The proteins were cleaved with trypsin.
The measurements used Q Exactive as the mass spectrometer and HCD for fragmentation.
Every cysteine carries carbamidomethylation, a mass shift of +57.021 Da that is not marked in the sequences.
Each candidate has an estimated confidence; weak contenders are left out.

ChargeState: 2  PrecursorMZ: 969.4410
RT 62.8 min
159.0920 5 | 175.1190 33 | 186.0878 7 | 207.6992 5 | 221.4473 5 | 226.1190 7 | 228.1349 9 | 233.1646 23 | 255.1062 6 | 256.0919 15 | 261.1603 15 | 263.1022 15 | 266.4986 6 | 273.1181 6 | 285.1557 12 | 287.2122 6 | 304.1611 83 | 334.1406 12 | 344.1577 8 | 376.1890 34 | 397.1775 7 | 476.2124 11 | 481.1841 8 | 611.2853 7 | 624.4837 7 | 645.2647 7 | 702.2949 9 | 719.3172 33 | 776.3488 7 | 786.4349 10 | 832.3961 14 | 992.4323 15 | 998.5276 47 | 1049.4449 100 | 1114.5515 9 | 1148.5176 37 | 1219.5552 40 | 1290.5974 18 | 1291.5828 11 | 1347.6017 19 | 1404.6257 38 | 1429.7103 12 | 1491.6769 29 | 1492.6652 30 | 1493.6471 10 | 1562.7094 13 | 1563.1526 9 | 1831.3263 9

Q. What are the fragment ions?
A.
mz,ion
175.1190,y1 +R
304.1611,y2 +E
476.2124,y4 +GD
719.3172,y6 +GW
832.3961,y7 +I
992.4323,y8 +C
1049.4449,y9 +G
1148.5176,y10 +V
1290.5974,y12 +AA
1347.6017,y13 +G
1404.6257,y14 +G
1491.6769,y15 +S
1562.7094,y16 +A
261.1603,b2 +LF
376.1890,b3 +D
1219.5552,b13
645.2647,y5-NH3
702.2949,y6-NH3
233.1646,a2
186.0878,internal GGA
228.1349,internal AVG
263.1022,internal FD
273.1181,internal ASGG
334.1406,internal FDA
159.0920,immonium W

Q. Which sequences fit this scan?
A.
  LFDASGGAAVGCIGWGDER: 0.99

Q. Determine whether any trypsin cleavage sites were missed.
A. No missed cleavages.